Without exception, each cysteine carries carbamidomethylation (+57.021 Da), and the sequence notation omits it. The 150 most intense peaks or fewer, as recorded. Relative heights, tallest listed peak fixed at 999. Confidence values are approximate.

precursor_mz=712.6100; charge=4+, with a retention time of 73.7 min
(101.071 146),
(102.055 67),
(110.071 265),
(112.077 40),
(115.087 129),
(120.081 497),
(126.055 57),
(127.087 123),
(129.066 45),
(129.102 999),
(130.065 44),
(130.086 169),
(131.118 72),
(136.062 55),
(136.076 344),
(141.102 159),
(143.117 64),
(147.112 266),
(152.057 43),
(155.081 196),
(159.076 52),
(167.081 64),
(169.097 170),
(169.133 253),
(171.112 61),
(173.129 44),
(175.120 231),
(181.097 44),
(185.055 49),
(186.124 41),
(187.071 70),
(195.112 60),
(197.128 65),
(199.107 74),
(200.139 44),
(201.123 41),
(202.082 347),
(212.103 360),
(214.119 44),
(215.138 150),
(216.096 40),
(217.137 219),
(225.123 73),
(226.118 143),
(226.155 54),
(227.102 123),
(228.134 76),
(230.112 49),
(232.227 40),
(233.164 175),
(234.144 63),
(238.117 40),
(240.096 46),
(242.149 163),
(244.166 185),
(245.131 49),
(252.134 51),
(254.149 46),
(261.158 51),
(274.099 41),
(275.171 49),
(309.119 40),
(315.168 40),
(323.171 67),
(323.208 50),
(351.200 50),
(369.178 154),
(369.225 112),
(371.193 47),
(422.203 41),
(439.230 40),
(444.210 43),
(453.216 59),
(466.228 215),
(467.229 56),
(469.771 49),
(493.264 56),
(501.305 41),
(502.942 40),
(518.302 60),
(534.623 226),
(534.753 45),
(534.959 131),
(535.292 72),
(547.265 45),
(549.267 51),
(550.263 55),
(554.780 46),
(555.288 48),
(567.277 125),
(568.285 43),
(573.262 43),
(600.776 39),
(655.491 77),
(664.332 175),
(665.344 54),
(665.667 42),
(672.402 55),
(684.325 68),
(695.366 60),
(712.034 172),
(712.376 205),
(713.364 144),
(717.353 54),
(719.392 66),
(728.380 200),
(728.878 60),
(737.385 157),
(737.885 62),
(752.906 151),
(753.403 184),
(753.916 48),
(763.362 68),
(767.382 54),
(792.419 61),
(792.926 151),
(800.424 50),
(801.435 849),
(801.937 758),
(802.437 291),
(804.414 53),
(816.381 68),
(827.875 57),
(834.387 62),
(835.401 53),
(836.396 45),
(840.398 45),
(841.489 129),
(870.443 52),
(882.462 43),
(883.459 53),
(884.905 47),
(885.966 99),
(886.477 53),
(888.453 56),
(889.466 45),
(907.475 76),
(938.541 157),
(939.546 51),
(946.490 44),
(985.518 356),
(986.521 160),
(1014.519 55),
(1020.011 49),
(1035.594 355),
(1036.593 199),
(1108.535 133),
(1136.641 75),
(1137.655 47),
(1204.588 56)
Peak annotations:
147.112	y1 +K
501.305	y4 +PEK
841.489	y7 +PSR
938.541	y8 +P
469.771	y8++
1035.594	y9 +P
518.302	y9++
1136.641	y10 +T
752.906	y14++
801.435	y15++ +P
534.623	y15+++
245.131	b2 +IM
129.102	y1-H2O
130.086	y1-NH3
242.149	y4-H2O++
792.926	y15-NH3++
217.137	a2
212.103	SAA-H2O internal
230.112	SAA internal
252.134	PPG internal
254.149	PGV internal
323.171	APPG internal
351.200	PPGV internal
369.178	PGVD internal
466.228	PPGVD internal
567.277	PPGVDT internal
102.055	immonium E
120.081	immonium F
467.229	PPGVD internal isotope
534.959	y15+++ isotope
535.292	y15+++ 2nd isotope
568.285	PPGVDT internal isotope
753.403	y14++ isotope
801.937	y15++ isotope
802.437	y15++ 2nd isotope
939.546	y8 isotope
1036.593	y9 isotope
ID: IMN(deam)SFGPSAATPAPPGVDTPPPSRPEKK
Probability correct: 65%
Could also be: IMNSFGPSAATPAPPGVDTPPPSRPEKK as its M+1 isotope, 25%
The 1 Da shift has two readings: isotope or deamidation.
Taxon: Homo sapiens

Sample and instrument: Biological source: Homo sapiens. Experimental condition: material: primary fibroblasts; treatment: untreated control; extract: nuclear protein fraction; method: LC-MS/MS Q Exactive, data-dependent, label-free. The enzyme used for digestion was trypsin. Fragmentation technique: HCD.